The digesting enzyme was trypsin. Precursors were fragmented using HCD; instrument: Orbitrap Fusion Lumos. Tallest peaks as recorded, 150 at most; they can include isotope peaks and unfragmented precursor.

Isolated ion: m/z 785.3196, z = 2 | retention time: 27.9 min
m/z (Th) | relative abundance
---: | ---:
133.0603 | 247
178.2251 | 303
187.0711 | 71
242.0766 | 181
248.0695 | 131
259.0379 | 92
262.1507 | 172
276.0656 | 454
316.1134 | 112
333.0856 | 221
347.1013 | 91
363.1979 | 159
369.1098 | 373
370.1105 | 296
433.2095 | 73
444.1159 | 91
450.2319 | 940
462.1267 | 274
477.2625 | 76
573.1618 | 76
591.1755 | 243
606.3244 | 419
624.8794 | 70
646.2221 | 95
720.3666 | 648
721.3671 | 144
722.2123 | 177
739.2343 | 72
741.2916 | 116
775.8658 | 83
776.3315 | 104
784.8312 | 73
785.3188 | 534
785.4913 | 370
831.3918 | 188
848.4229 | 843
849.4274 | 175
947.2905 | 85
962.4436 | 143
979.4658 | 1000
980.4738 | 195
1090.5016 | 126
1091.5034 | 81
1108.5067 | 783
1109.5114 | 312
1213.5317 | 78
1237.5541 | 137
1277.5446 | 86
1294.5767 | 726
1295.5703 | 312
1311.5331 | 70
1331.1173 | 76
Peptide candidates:
1) DC(cam)GEEMQNGVSTSR (99%)
Modified residues: carbamidomethylation on C2 | Elemental formula: C58H96N20O27S2 | Calculated mass: 1568.6195 Da | Share of listed intensity explained: 79% | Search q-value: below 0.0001 | Order taken from the database: D1-C2, G9-V10, S13-R14
Explained peaks: 262.1507 = y2, 363.1979 = y3, 450.2319 = y4, 606.3244 = y6, 720.3666 = y7, 848.4229 = y8, 979.4658 = y9, 1108.5067 = y10, 1237.5541 = y11, 1294.5767 = y12, 276.0656 = b2, 333.0856 = b3, 462.1267 = b4, 591.1755 = b5, 722.2123 = b6, 433.2095 = y4-NH3, 831.3918 = y8-NH3, 962.4436 = y9-NH3, 1090.5016 = y10-H2O, 1277.5446 = y12-NH3, 444.1159 = b4-H2O, 573.1618 = b5-H2O, 947.2905 = b8-NH3, 248.0695 = a2, 785.3188 = precursor(2+), 187.0711 = int GE, 316.1134 = int GEE, 347.1013 = int C(cam)GE, 721.3671 = y7 M+1, 849.4274 = y8 M+1, 980.4738 = y9 M+1, 1091.5034 = y10-H2O M+1, 1109.5114 = y10 M+1, 1295.5703 = y12 M+1